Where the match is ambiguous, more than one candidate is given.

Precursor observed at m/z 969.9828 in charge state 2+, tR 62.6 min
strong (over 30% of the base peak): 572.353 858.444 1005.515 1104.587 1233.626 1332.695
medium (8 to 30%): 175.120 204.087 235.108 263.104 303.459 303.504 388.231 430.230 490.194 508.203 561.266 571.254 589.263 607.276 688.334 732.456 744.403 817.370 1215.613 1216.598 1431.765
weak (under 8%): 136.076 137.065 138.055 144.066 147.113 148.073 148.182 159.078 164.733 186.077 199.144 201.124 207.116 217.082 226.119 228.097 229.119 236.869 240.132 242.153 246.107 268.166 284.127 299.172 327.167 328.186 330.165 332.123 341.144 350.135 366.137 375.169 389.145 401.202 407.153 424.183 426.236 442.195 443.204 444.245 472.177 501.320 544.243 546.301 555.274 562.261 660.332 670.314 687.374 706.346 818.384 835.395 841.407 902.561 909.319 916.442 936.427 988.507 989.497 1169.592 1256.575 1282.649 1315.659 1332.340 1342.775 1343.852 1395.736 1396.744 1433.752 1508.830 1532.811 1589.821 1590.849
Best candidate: DFSGTVVEVFNGDAINVR (firm)
Formula: C85H131N23O29; Calculated mass: 1937.9483 Da; Bond coverage: 15 of 17; From protein: Staphylococcal nuclease domain-containing protein 1 (Tudor-SN, Q9W0S7); Location: 347-364; Measured neutral mass: 1937.951 Da
Fragment assignments: 159.078 internal-GT, 175.120 y1, 199.144 internal-VV, 201.124 internal-TV, 229.119 internal-VE, 235.108 a2, 263.104 b2, 299.172 internal-AIN, 328.186 internal-VVE, 332.123 b3-H2O, 350.135 b3, 388.231 y3, 389.145 b4-H2O, 407.153 b4, 490.194 b5-H2O, 501.320 y4, 508.203 b5, 572.353 y5, 589.263 b6-H2O, 607.276 b6, 687.374 y6, 688.334 b7-H2O, 706.346 b7, 744.403 y7, 817.370 b8-H2O, 835.395 b8, 858.444 y8, 916.442 b9-H2O, 1005.515 y9, 1104.587 y10, 1215.613 y11-H2O, 1216.598 y11-NH3, 1233.626 y11, 1315.659 y12-NH3, 1332.695 y12, 1431.765 y13, 1532.811 y14, 1589.821 y15

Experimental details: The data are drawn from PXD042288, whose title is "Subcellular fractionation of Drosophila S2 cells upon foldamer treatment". The sample is from Drosophila melanogaster. The sample: material: cultured cells; medium: Schneider's Drosophila medium; time: 48 h. The digesting enzyme was trypsin. Which instrument and fragmentation? Q Exactive HF and HCD.